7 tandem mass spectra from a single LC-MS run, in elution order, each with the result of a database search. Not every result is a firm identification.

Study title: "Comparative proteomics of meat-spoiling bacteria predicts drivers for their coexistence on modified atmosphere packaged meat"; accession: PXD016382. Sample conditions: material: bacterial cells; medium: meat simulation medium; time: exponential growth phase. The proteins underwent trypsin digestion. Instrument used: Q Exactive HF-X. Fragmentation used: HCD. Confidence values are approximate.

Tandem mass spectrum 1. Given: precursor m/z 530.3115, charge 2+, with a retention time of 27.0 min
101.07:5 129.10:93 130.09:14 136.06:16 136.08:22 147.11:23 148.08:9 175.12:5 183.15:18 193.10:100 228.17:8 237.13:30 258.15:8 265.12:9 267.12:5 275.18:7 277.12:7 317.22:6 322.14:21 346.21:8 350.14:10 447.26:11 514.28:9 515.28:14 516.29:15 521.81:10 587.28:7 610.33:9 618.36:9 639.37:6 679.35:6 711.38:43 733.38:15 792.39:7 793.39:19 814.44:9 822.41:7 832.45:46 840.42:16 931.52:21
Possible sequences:
- KVVDATEAVK (high)
Interpreted peaks: {"y1-18": 129.10, "y1-17": 130.09, "y1": 147.11, "b2": 228.17, "y3": 317.22, "y6": 618.36, "y7": 733.38, "b8": 814.44, "y8": 832.45, "y9": 931.52}

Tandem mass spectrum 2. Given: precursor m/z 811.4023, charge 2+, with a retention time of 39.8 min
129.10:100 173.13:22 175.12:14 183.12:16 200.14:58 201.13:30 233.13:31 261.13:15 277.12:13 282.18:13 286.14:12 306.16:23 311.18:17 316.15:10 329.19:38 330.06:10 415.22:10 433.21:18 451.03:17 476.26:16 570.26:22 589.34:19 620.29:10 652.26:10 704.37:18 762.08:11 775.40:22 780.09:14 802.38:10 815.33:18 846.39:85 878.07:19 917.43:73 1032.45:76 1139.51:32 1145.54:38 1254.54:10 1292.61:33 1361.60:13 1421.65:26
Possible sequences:
- AKEFLDAPENAEMR isolated at M+1 (high)
Interpreted peaks: {"y1": 175.12, "b2-17": 183.12, "b2": 200.14, "int EF": 277.12, "y2": 306.16, "b3-18": 311.18, "b3": 329.19, "b4": 476.26, "b5": 589.34, "y5": 620.29, "b6": 704.37, "precursor-17^2": 802.38, "y7": 846.39, "y8": 917.43, "y9": 1032.45, "y10": 1145.54, "y11": 1292.61, "y12": 1421.65}

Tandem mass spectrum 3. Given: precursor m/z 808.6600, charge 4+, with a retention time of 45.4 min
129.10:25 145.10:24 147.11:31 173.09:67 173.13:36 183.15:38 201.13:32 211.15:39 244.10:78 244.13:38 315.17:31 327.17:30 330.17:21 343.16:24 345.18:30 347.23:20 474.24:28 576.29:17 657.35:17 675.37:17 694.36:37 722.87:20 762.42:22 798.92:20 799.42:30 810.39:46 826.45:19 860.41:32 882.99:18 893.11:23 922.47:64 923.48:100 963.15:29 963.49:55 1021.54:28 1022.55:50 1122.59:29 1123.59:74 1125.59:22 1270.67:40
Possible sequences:
- DAGVPIVGPSANTSGKPSPTTAQHVWHDMSGK isolated at M+2 (low)
Interpreted peaks: {"y1-18": 129.10, "y1": 147.11, "b3": 244.10, "a4": 315.17, "b4": 343.16, "y26^3": 893.11, "y28^3": 963.15, "y28^3 iso1": 963.49}

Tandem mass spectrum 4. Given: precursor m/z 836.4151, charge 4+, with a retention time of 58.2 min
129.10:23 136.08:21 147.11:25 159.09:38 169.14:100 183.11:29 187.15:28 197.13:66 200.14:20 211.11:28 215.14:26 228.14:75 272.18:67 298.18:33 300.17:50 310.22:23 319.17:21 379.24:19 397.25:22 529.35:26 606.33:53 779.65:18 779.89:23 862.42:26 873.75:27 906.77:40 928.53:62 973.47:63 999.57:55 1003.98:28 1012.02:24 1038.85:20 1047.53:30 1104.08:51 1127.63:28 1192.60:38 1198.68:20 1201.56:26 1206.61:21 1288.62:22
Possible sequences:
- LNPVTVVGGFDHVYGGDVNIADMDHLPQYAK isolated at M+1 (medium)
- LNPVTVVGGFDHVYGGDVN(deam)IADMDHLPQYAK (very low)
The 1 Da shift has two readings: isotope or deamidation.
Interpreted peaks (top candidate): {"y1-18": 129.10, "immonium Y": 136.08, "y1": 147.11, "a2": 200.14, "b2-17": 211.11, "b2": 228.14, "int PVT": 298.18, "int PVTV": 397.25, "y5": 606.33, "y24^3": 873.75, "y25^3": 906.77, "y27^3": 973.47, "y18^2": 1003.98, "y29^3": 1038.85, "y11": 1288.62}

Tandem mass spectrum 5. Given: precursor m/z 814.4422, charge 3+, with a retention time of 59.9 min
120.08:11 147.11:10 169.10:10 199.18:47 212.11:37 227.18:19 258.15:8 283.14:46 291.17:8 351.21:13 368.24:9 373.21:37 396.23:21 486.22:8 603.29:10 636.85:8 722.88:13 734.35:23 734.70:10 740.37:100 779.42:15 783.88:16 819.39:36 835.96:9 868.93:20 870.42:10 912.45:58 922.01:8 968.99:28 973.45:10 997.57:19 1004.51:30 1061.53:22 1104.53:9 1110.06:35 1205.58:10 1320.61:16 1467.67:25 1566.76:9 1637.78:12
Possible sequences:
- IDQELTAIIGN(deam)GFAPHYIIAQR (fairly high)
Interpreted peaks: {"immonium F": 120.08, "b4": 486.22, "y11^2": 636.85, "y13^2": 722.88, "y14^2": 779.42, "y15^2": 835.96, "y17^2": 922.01, "b9": 997.57}

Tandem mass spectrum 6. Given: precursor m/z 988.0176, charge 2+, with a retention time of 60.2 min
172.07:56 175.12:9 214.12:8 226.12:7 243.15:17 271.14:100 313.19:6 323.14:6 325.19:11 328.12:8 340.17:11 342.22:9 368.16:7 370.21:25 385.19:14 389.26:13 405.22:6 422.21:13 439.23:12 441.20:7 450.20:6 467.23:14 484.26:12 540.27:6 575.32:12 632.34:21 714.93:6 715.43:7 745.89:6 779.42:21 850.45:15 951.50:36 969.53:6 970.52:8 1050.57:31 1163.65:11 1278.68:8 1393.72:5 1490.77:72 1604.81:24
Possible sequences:
- GNVVNPDDIVTAFGADTLR isolated at M+1 (high)
Interpreted peaks: {"b2": 172.07, "y1": 175.12, "int NV": 214.12, "a3": 243.15, "b3": 271.14, "int NVV": 313.19, "int PDD": 328.12, "a4": 342.22, "b4": 370.21, "y3": 389.26, "int PDDI": 441.20, "b5-17": 467.23, "b5": 484.26, "int PDDIV": 540.27, "y5": 575.32, "y6": 632.34, "y14^2": 745.89, "y7": 779.42, "y8": 850.45, "y9": 951.50, "y10": 1050.57, "y11": 1163.65, "y12": 1278.68, "y13": 1393.72, "y14": 1490.77, "y15": 1604.81}

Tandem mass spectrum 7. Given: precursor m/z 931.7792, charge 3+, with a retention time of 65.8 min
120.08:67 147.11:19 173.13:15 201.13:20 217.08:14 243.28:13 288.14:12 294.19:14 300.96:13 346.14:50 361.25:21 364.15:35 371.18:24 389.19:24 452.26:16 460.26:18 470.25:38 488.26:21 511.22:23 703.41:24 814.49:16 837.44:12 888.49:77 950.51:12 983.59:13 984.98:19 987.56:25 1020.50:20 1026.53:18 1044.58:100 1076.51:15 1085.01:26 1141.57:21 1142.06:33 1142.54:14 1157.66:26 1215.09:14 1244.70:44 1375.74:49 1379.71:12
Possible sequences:
- DTFFIEAGEDIHDYLADTSTVSAFK isolated at M+1 (fairly high)
Interpreted peaks: {"immonium F": 120.08, "y1": 147.11, "b2": 217.08, "y2": 294.19, "b3-18": 346.14, "b3": 364.15, "y4": 452.26, "b4": 511.22, "y18^2": 984.98, "y19^2": 1020.50, "y10": 1026.53, "y20-17^2": 1076.51, "y20^2": 1085.01, "y21^2": 1141.57, "y22^2": 1215.09}